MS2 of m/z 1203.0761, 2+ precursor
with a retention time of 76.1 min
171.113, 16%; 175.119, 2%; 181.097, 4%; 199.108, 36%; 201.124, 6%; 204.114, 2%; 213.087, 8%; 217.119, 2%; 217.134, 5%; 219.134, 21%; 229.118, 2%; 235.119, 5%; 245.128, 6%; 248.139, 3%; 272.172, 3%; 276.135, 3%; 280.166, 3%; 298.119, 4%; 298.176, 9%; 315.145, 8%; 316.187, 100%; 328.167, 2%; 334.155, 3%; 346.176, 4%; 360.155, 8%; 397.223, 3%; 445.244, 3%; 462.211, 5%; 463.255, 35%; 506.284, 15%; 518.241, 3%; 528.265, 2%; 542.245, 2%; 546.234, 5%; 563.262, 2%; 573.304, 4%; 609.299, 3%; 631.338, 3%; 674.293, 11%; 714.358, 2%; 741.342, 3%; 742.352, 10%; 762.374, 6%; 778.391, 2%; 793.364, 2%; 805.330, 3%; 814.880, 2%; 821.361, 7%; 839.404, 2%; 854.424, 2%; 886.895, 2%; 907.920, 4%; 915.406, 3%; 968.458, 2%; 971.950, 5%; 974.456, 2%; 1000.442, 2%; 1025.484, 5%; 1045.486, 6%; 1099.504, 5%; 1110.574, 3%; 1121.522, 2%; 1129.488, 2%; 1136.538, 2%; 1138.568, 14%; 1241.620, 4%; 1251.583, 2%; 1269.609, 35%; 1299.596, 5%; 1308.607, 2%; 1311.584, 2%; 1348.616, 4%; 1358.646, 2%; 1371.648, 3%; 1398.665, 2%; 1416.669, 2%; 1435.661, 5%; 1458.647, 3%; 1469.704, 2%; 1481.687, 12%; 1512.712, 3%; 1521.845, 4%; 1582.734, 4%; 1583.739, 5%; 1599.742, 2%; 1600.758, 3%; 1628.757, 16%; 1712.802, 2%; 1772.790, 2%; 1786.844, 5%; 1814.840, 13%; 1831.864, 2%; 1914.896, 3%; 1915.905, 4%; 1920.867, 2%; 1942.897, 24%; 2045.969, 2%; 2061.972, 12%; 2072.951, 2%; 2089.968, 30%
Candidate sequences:
1. GISSYPHPWLMPDFWQFPTV	0.95
Intensity explained: 80% | Bonds covered: 12 of 19 | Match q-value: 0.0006 | Neutral mass: 2404.138 Da | Termini: one end was not made by the enzyme | Order not fixed by the main ion series: G1-I2, S3-H7, P12-D13, T19-V20
Peak annotations: 219.134 (y2); 316.187 (y3); 463.255 (y4); 1136.538 (y9); 171.113 (b2); 742.352 (b7); 839.404 (b8); 1025.484 (b9); 1138.568 (b10); 1269.609 (b11); 1481.687 (b13); 741.342 (b13++); 1628.757 (b14); 814.880 (b14++); 1814.840 (b15); 907.920 (b15++); 1942.897 (b16); 971.950 (b16++); 2089.968 (b17); 1045.486 (b17++); 201.124 (y2-H2O); 298.176 (y3-H2O); 445.244 (y4-H2O); 573.304 (y5-H2O); 2072.951 (b17-NH3); 714.358 (a7); 1110.574 (a10); 1241.620 (a11); 1600.758 (a14); 1786.844 (a15); 1914.896 (a16); 2061.972 (a17); 181.097 (PT-H2O internal); 199.108 (PT internal); 213.087 (PD internal); 217.134 (FP-CO internal); 235.119 (PH internal); 245.128 (FP internal); 248.139 (QF-CO internal); 276.135 (QF internal); 315.145 (WQ internal); 328.167 (FPT-H2O internal); 334.155 (FW internal); 346.176 (FPT internal); 360.155 (PDF internal); 397.223 (PWL internal); 462.211 (FWQ internal); 528.265 (PWLM internal); 546.234 (PDFW internal); 631.338 (PHPWL internal); 674.293 (PDFWQ internal); 762.374 (PHPWLM internal); 821.361 (PDFWQF internal); 1915.905 (a16 13C)

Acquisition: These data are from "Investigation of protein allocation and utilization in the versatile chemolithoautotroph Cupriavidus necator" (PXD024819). Biological source: Cupriavidus necator H16. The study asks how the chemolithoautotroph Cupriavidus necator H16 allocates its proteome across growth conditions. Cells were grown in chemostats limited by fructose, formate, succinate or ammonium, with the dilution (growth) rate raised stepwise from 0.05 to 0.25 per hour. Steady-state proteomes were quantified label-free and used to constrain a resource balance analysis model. Sample conditions: strain: H16 (DSM 428); genome: GCA_000009285.2; material: whole cells; setting: chemostat steady state; medium: minimal medium, ammonium limitation (fructose carbon source); dilution rate: 0.20 per hour. The peptides come from proteins digested with trypsin. Precursors were fragmented using HCD; instrument: Q Exactive HF.